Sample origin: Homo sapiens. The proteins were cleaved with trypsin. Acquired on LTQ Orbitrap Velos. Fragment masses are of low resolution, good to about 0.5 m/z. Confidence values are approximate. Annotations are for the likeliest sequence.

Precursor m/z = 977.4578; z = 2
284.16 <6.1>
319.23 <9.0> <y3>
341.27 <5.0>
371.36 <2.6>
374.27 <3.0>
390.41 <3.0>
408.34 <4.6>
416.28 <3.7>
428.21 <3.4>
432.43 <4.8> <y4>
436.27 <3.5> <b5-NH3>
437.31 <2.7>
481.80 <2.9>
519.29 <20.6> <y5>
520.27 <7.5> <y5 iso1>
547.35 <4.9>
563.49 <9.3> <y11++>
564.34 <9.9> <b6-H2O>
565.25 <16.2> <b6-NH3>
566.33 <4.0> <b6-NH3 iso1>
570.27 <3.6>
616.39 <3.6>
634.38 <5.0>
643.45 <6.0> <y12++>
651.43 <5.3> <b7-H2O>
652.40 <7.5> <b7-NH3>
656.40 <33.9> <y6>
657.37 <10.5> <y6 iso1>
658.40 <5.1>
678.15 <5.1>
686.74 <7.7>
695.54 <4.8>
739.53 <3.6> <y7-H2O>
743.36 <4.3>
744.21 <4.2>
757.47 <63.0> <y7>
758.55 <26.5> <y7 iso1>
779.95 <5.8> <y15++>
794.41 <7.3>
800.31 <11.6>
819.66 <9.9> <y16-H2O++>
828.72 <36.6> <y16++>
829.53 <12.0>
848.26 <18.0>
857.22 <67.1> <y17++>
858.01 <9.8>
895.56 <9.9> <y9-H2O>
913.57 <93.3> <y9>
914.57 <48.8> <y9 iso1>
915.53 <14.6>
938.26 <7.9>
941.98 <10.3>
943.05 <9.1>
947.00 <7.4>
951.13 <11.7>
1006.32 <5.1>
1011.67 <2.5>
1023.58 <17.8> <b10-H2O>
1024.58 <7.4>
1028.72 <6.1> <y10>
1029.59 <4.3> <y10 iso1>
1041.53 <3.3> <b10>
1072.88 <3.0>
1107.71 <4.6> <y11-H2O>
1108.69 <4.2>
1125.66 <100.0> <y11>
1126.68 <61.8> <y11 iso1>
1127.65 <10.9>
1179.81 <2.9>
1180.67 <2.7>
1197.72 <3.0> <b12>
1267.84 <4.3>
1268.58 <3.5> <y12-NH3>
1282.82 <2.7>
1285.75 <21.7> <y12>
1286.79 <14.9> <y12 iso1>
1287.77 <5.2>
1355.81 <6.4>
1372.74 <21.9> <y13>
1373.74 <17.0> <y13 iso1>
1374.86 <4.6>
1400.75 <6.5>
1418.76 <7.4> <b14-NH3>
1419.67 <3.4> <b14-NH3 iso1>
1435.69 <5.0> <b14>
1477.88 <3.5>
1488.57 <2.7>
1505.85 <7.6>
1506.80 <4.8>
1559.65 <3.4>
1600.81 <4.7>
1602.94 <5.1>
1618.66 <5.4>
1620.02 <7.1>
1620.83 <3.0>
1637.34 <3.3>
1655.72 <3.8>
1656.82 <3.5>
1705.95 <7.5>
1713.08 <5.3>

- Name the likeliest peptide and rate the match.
  QIGPGESC[Carbamidomethyl]PDGVTHSISGR
ID confidence: 99%